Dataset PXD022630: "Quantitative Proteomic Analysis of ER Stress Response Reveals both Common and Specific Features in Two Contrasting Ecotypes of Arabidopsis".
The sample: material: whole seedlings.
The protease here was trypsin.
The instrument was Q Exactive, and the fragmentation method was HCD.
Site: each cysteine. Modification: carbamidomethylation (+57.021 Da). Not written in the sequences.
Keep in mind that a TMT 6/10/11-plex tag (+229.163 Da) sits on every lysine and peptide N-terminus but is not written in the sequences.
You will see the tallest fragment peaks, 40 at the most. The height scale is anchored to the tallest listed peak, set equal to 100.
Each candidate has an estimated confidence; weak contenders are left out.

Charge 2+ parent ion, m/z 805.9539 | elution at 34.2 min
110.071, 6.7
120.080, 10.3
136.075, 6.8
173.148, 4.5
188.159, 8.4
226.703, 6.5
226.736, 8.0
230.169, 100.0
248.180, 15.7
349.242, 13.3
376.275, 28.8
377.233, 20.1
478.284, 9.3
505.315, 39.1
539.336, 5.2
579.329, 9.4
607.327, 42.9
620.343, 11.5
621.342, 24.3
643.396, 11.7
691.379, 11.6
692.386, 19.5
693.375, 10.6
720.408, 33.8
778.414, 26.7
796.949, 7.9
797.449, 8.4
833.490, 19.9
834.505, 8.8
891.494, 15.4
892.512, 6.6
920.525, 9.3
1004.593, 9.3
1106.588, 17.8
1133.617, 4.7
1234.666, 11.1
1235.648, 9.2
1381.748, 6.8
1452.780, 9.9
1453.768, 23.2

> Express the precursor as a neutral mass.
A neutral mass of 1609.893 Da follows from (m/z − 1.00728) × 2.

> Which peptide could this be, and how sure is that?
{"FTELLSADEK": "99%"}

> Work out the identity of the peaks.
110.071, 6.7 ?
120.080, 10.3 immonium F
136.075, 6.8 ?
173.148, 4.5 ?
188.159, 8.4 ?
226.703, 6.5 ?
226.736, 8.0 ?
230.169, 100.0 whole tag
248.180, 15.7 ?
349.242, 13.3 a1
376.275, 28.8 y1
377.233, 20.1 b1
478.284, 9.3 b2
505.315, 39.1 y2
539.336, 5.2 ?
579.329, 9.4 a3
607.327, 42.9 b3
620.343, 11.5 y3
621.342, 24.3 ?
643.396, 11.7 ?
691.379, 11.6 y4
692.386, 19.5 ?
693.375, 10.6 ?
720.408, 33.8 b4
778.414, 26.7 y5
796.949, 7.9 prec-H2O++
797.449, 8.4 prec-H2O++ isotope
833.490, 19.9 b5
834.505, 8.8 b5 isotope
891.494, 15.4 y6
892.512, 6.6 y6 isotope
920.525, 9.3 b6
1004.593, 9.3 ?
1106.588, 17.8 b8
1133.617, 4.7 y8
1234.666, 11.1 y9
1235.648, 9.2 ?
1381.748, 6.8 ?
1452.780, 9.9 ?
1453.768, 23.2 ?

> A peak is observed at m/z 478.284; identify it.
m/z 478.284 is labelled b2, which refers to the first 2 residues (FT), charge 1+.

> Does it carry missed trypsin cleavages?
Zero missed sites.

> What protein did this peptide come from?
DJ-1 protein homolog E (DJ1E, Q9ZV19), residues 94 to 103; it is shared, with other genes numbering 6.